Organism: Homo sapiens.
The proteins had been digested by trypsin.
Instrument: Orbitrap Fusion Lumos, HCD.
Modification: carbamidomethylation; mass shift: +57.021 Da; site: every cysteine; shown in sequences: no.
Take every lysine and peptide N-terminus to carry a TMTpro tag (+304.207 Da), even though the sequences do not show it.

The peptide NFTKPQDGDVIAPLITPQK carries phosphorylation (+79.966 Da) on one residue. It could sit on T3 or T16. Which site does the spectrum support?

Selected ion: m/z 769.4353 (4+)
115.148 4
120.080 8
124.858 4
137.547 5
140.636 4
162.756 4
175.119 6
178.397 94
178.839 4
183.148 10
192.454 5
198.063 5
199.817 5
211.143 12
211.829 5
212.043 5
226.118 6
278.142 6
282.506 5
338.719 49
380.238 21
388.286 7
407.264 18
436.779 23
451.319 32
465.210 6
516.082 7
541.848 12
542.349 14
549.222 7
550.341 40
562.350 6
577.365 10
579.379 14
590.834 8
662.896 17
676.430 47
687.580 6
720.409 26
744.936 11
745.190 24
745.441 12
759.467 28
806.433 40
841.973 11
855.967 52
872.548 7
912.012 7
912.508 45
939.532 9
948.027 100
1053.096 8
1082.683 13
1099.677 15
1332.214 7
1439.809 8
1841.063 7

b10²⁺ at 855.967, b11²⁺ at 912.508 and b12²⁺ at 948.027 can be explained by T16 but not by T3. The location is T16: NFTKPQDGDVIAPLIT(ph)PQK.

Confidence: near certain, 99%
What each peak is: 120.080 (immonium F) | 183.148 (PL-CO internal) | 211.143 (PL internal) | 226.118 (PQ internal) | 338.719 (y3²⁺) | 380.238 (y4-H3PO4²⁺) | 436.779 (y5-H3PO4²⁺) | 451.319 (y1) | 541.848 (y7-H3PO4²⁺) | 542.349 (y7-H3PO4²⁺ iso1) | 550.341 (b4²⁺) | 562.350 (y2-NH3) | 577.365 (y8-H3PO4²⁺) | 579.379 (y2) | 590.834 (y7²⁺) | 662.896 (b6²⁺) | 676.430 (y3) | 720.409 (b7²⁺) | 744.936 (p-H3PO4⁴⁺) | 745.190 (p-H3PO4⁴⁺ iso1) | 745.441 (p-H3PO4⁴⁺ iso2) | 759.467 (y4-H3PO4) | 806.433 (b9²⁺) | 855.967 (b10²⁺) | 872.548 (y5-H3PO4) | 912.508 (b11²⁺) | 948.027 (b12²⁺) | 1053.096 (b14²⁺) | 1082.683 (y7-H3PO4) | 1099.677 (b4) | 1439.809 (b7)